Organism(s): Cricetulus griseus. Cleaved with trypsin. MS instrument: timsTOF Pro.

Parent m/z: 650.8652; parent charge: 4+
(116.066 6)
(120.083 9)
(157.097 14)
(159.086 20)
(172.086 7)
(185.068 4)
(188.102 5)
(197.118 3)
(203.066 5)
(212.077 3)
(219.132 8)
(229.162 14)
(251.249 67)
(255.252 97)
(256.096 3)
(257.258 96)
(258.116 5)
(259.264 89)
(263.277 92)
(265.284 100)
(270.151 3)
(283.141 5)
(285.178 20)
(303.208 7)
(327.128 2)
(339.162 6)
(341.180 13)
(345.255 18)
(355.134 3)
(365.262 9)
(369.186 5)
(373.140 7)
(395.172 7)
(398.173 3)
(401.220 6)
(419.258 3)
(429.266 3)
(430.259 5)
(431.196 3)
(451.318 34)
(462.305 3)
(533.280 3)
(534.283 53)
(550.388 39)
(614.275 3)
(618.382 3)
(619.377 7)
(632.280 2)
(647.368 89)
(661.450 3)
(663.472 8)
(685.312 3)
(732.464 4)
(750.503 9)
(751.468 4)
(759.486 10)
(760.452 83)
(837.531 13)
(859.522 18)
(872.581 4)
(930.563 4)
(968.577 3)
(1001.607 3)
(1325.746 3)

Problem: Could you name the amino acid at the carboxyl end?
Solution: K, that is, lysine.

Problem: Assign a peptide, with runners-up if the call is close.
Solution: (tmtpro)-NDLLVAADSITNTMSSLVK(tmtpro) [firm]

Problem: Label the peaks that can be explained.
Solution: 419.258 (b1) | 451.318 (y1) | 534.283 (b2) | 550.388 (y2) | 619.377 (a3) | 647.368 (b3) | 663.472 (y3) | 750.503 (y4) | 760.452 (b4) | 837.531 (y5) | 859.522 (b5) | 930.563 (b6) | 968.577 (y6)

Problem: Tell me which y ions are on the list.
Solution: y1, y2, y3, y4, y5 and y6.

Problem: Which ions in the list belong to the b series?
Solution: b1, b2, b3, b4, b5 and b6.

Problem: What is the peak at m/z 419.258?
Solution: The peak at m/z 419.258 belongs to b1, i.e. the first residue (N), charge 1+.

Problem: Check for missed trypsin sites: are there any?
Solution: No, none.